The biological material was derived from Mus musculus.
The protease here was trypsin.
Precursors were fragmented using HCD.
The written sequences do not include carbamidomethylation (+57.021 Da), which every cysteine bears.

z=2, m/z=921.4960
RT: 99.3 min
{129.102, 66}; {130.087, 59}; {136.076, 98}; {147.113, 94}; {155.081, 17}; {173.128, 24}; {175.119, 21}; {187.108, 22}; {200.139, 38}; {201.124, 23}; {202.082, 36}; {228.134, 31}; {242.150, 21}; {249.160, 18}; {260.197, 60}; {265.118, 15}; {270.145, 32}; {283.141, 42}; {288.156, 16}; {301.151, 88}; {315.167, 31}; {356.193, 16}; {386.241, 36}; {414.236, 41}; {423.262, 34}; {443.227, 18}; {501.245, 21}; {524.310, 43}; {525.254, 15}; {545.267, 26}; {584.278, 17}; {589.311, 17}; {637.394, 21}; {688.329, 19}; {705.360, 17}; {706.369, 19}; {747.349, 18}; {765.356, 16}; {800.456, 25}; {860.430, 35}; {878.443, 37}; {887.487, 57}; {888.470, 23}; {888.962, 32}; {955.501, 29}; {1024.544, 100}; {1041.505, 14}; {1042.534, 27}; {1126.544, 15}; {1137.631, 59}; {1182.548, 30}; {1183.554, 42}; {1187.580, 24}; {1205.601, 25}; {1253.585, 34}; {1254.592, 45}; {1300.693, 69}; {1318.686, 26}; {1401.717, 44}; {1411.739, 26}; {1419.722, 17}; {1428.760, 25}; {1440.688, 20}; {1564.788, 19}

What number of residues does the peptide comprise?
Residue count: 15.

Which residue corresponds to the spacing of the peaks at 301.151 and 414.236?
The separation is 113.085, consistent with leucine or isoleucine (L/I) at residue mass 113.084.

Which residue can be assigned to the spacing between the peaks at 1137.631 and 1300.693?
Gap 163.062: tyrosine (Y), residue mass 163.063.

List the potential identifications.
VSNLQYLHSYLTYIK (confidence 99%)

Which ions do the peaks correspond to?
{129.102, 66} [y1-H2O]; {130.087, 59} [y1-NH3]; {136.076, 98} [immonium Y]; {147.113, 94} [y1]; {155.081, 17} [unassigned]; {173.128, 24} [unassigned]; {175.119, 21} [unassigned]; {187.108, 22} [b2]; {200.139, 38} [int NL-CO]; {201.124, 23} [unassigned]; {202.082, 36} [int SN]; {228.134, 31} [int NL]; {242.150, 21} [int LQ]; {249.160, 18} [unassigned]; {260.197, 60} [y2]; {265.118, 15} [int TY]; {270.145, 32} [unassigned]; {283.141, 42} [b3-H2O]; {288.156, 16} [unassigned]; {301.151, 88} [b3]; {315.167, 31} [int SNL]; {356.193, 16} [int NLQ]; {386.241, 36} [a4]; {414.236, 41} [b4]; {423.262, 34} [y3]; {443.227, 18} [int SNLQ]; {501.245, 21} [int YLHS]; {524.310, 43} [y4]; {525.254, 15} [unassigned]; {545.267, 26} [unassigned]; {584.278, 17} [unassigned]; {589.311, 17} [unassigned]; {637.394, 21} [y5]; {688.329, 19} [b6-NH3]; {705.360, 17} [b6]; {706.369, 19} [y11-NH3++]; {747.349, 18} [unassigned]; {765.356, 16} [unassigned]; {800.456, 25} [y6]; {860.430, 35} [unassigned]; {878.443, 37} [unassigned]; {887.487, 57} [y7]; {888.470, 23} [unassigned]; {888.962, 32} [unassigned]; {955.501, 29} [b8]; {1024.544, 100} [y8]; {1041.505, 14} [unassigned]; {1042.534, 27} [b9]; {1126.544, 15} [unassigned]; {1137.631, 59} [y9]; {1182.548, 30} [unassigned]; {1183.554, 42} [unassigned]; {1187.580, 24} [b10-H2O]; {1205.601, 25} [b10]; {1253.585, 34} [unassigned]; {1254.592, 45} [unassigned]; {1300.693, 69} [y10]; {1318.686, 26} [b11]; {1401.717, 44} [b12-H2O]; {1411.739, 26} [y11-NH3]; {1419.722, 17} [b12]; {1428.760, 25} [y11]; {1440.688, 20} [unassigned]; {1564.788, 19} [b13-H2O]

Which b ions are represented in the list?
b2, b3, b4, b6, b8, b9, b10, b11 and b12.